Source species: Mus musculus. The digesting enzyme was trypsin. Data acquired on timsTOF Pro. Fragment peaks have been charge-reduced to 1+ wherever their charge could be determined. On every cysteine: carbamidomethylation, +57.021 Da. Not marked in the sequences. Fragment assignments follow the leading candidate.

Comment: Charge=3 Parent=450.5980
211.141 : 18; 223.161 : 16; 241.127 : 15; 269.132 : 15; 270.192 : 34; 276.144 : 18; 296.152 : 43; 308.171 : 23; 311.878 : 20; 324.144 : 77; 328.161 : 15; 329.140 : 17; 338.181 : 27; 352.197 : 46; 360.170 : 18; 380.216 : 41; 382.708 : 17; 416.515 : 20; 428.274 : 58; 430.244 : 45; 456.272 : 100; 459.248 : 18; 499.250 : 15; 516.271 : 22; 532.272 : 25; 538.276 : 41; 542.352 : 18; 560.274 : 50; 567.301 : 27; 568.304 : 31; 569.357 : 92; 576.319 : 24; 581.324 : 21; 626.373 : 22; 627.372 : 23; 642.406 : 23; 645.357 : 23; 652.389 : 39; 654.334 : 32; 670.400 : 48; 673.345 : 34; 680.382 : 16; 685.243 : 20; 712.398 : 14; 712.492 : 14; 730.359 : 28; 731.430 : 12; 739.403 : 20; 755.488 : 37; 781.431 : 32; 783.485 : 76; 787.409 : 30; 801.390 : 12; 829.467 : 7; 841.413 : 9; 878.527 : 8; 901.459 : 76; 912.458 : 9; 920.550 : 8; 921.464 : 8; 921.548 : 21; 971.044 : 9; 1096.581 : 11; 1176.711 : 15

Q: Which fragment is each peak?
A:
ion	m/z
y3	430.244
y4	567.301
y5	680.382
y6	781.431
b2	270.192
b3	456.272
b4	569.357
b5	670.400
b6	783.485
b7	920.550
y6-NH3^2	382.708
b5-H2O	652.389
a3	428.274
a5	642.406
a6	755.488
TLH internal	352.197
TLHW internal	538.276

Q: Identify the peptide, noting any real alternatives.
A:
1. RLWLTLHWPK, probability 99%

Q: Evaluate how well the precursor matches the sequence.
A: From the calculated m/z, 450.5995, an error of -3.4 ppm follows.

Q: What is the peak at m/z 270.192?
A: The peak at m/z 270.192 is assigned to b2, which represents the first 2 residues (RL), charge 1+.

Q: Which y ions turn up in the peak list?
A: y3, y4, y5 and y6.

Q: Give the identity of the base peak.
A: The m/z 456.272 peak is b3, meaning the first 3 residues (RLW), charge 1+.